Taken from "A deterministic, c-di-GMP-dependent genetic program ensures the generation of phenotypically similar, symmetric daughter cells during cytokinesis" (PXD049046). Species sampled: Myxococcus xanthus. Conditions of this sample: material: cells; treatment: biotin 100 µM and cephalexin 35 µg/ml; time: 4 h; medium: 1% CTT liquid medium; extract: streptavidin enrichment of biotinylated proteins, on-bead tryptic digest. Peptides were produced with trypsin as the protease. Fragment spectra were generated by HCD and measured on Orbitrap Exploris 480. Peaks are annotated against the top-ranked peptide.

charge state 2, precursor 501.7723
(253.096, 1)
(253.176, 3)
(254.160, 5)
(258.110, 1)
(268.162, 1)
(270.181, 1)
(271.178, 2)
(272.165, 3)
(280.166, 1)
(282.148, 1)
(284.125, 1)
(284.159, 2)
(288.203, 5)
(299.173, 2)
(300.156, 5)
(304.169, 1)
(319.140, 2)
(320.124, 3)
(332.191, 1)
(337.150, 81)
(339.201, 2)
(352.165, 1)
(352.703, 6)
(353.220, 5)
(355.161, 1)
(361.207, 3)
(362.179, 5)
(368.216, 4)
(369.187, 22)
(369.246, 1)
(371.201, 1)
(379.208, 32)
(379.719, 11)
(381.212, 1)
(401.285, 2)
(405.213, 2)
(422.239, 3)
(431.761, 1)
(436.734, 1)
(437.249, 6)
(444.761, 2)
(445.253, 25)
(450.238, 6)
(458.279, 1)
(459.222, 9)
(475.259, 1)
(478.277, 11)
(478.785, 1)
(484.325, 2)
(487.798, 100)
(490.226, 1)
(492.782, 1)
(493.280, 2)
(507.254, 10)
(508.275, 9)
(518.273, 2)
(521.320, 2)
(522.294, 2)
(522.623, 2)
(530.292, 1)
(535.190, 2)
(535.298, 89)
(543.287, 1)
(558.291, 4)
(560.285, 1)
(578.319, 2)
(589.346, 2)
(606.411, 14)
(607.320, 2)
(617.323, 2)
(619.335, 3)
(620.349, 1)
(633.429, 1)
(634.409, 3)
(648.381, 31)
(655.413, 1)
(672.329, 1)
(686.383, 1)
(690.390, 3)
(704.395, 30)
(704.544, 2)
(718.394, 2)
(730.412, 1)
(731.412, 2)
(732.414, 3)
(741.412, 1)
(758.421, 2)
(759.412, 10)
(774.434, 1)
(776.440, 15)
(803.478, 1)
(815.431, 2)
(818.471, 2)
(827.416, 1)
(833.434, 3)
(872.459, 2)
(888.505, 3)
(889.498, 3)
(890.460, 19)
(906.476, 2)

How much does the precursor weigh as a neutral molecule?
1001.530 Da = 2 × (m/z − 1.00728).

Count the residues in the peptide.
Residues: 9.

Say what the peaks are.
{"379.208": "y3", "478.277": "y4", "535.298": "y5", "648.381": "y6", "776.440": "y7", "437.249": "y8^2", "355.161": "b3", "362.179": "y3-NH3", "518.273": "y5-NH3", "759.412": "y7-NH3", "337.150": "b3-H2O", "450.238": "b4-H2O", "507.254": "b5-H2O", "270.181": "internal-LGV", "299.173": "internal-QLG", "339.201": "internal-PQL"}

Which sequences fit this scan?
EPQLGVFGR
Confidence: very strong
Runners-up: none
Another precursor seems to contribute: LGEPVFDVK, charge 2, m/z 502.28; its peaks: b3 300.156, y3 361.207, y4 508.275, y6 704.395, y7 833.434, y8 890.460